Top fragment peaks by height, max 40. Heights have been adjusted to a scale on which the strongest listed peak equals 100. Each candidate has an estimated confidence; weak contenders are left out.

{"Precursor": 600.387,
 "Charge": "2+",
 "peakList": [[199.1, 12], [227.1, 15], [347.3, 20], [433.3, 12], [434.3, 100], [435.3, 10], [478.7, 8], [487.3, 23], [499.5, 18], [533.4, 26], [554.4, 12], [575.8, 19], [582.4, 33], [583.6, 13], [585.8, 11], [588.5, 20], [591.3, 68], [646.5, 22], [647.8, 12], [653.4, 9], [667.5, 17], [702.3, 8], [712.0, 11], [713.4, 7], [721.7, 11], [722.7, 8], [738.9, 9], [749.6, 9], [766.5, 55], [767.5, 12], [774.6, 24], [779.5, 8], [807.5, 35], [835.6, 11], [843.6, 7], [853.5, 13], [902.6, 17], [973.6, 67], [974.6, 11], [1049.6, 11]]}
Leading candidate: LLAQQLVSPVK(+4)
Estimated confidence: high
Elemental formula: C55H94[2H]4N14O15 | Intensity explained: 66% | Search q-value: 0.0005 | Protein's organism: Homo sapiens | Neutral mass: 1198.759 Da
Ion assignments: 347.3: y3; 434.3: y4; 533.4: y5; 646.5: y6; 774.6: y7; 902.6: y8; 973.6: y9; 487.3: y9++; 554.4: b5; 667.5: b6; 766.5: b7; 853.5: b8; 1049.6: b10; 749.6: b7-NH3; 835.6: b8-H2O; 199.1: a2; 591.3: precursor-H2O++; 435.3: y4 iso1; 767.5: b7 iso1; 974.6: y9 iso1

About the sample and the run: The sample was prepared from Homo sapiens. Sample conditions: strain: Flp-In T-REx 293; material: cells; time: 3 h induction. Protein digestion was performed with trypsin. Run on LTQ Orbitrap Elite. The fragment scans are low resolution (about ±0.5 m/z).